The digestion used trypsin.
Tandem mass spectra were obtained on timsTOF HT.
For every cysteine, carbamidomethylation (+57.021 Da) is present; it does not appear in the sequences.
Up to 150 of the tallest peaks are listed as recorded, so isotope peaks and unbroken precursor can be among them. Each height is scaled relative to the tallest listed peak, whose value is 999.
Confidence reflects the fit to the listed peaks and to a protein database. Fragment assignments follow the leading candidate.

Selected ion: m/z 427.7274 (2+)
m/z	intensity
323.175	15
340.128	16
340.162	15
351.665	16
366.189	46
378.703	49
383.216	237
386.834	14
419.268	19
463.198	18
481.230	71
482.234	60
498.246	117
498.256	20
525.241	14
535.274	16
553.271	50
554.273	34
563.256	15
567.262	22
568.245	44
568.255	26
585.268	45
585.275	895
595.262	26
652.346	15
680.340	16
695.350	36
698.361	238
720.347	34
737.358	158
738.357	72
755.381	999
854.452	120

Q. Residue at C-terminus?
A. That is arginine (R).

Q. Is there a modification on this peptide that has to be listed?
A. None to report.

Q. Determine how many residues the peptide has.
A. A total of 8 residues.

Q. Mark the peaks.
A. 383.216 y3; 498.246 y4; 585.275 y5; 698.361 y6; 755.381 y7; 680.340 b7; 366.189 y3-NH3; 567.262 y5-H2O; 568.245 y5-NH3; 652.346 a7; 854.452 precursor; 340.128 internal-SDH

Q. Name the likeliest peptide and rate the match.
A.
#1 VGLSDHAR (99%)

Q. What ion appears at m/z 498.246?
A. The ion at m/z 498.246 is y4, corresponding to the last 4 residues (DHAR), charge 1+.